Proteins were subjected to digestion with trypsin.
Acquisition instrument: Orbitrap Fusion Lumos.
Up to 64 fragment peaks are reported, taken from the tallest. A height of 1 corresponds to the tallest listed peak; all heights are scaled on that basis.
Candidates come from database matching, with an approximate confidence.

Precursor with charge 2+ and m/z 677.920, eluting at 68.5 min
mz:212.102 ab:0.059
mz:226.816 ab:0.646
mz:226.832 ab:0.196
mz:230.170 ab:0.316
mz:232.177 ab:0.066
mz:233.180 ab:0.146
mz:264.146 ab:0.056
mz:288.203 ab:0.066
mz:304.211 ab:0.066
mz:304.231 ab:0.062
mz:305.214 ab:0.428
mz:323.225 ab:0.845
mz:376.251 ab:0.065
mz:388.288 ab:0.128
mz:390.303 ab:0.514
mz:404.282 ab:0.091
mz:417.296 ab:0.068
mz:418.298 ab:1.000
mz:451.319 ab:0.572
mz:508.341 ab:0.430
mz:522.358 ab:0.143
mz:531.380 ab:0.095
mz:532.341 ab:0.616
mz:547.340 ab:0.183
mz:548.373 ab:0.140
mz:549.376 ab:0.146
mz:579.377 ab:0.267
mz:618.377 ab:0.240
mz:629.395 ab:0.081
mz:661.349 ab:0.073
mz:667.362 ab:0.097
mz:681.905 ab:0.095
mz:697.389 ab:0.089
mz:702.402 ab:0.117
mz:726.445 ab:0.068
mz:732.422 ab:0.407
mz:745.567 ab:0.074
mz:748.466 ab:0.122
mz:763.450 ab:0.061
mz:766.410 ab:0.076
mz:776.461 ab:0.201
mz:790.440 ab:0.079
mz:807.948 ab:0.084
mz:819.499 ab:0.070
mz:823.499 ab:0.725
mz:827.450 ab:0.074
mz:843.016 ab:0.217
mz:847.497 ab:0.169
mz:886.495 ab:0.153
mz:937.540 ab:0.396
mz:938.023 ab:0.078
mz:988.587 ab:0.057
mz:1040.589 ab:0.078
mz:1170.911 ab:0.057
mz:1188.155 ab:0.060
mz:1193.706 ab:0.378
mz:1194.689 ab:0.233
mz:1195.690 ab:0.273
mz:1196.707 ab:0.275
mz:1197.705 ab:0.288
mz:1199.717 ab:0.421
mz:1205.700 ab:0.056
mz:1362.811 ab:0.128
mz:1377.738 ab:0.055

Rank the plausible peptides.
[TMTpro]-INPFAGK[TMTpro]
ID confidence: confident
Alternative assignments: none

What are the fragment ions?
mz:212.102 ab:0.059 unknown
mz:226.816 ab:0.646 unknown
mz:226.832 ab:0.196 unknown
mz:230.170 ab:0.316 unknown
mz:232.177 ab:0.066 unknown
mz:233.180 ab:0.146 unknown
mz:264.146 ab:0.056 unknown
mz:288.203 ab:0.066 unknown
mz:304.211 ab:0.066 unknown
mz:304.231 ab:0.062 unknown
mz:305.214 ab:0.428 tag ion
mz:323.225 ab:0.845 unknown
mz:376.251 ab:0.065 unknown
mz:388.288 ab:0.128 unknown
mz:390.303 ab:0.514 a1
mz:404.282 ab:0.091 unknown
mz:417.296 ab:0.068 unknown
mz:418.298 ab:1.000 b1
mz:451.319 ab:0.572 y1
mz:508.341 ab:0.430 y2
mz:522.358 ab:0.143 unknown
mz:531.380 ab:0.095 unknown
mz:532.341 ab:0.616 b2
mz:547.340 ab:0.183 unknown
mz:548.373 ab:0.140 unknown
mz:549.376 ab:0.146 unknown
mz:579.377 ab:0.267 y3
mz:618.377 ab:0.240 unknown
mz:629.395 ab:0.081 b3
mz:661.349 ab:0.073 unknown
mz:667.362 ab:0.097 unknown
mz:681.905 ab:0.095 unknown
mz:697.389 ab:0.089 unknown
mz:702.402 ab:0.117 unknown
mz:726.445 ab:0.068 y4
mz:732.422 ab:0.407 unknown
mz:745.567 ab:0.074 unknown
mz:748.466 ab:0.122 a4
mz:763.450 ab:0.061 unknown
mz:766.410 ab:0.076 unknown
mz:776.461 ab:0.201 b4
mz:790.440 ab:0.079 unknown
mz:807.948 ab:0.084 unknown
mz:819.499 ab:0.070 a5
mz:823.499 ab:0.725 y5
mz:827.450 ab:0.074 unknown
mz:843.016 ab:0.217 unknown
mz:847.497 ab:0.169 b5
mz:886.495 ab:0.153 unknown
mz:937.540 ab:0.396 y6
mz:938.023 ab:0.078 unknown
mz:988.587 ab:0.057 unknown
mz:1040.589 ab:0.078 unknown
mz:1170.911 ab:0.057 unknown
mz:1188.155 ab:0.060 unknown
mz:1193.706 ab:0.378 unknown
mz:1194.689 ab:0.233 unknown
mz:1195.690 ab:0.273 unknown
mz:1196.707 ab:0.275 unknown
mz:1197.705 ab:0.288 unknown
mz:1199.717 ab:0.421 unknown
mz:1205.700 ab:0.056 unknown
mz:1362.811 ab:0.128 unknown
mz:1377.738 ab:0.055 unknown

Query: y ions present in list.
y1, y2, y3, y4, y5 and y6.

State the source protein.
ATP-dependent RNA helicase (B9G79_16745, A0A1Z3NCA9), residues 449 to 455.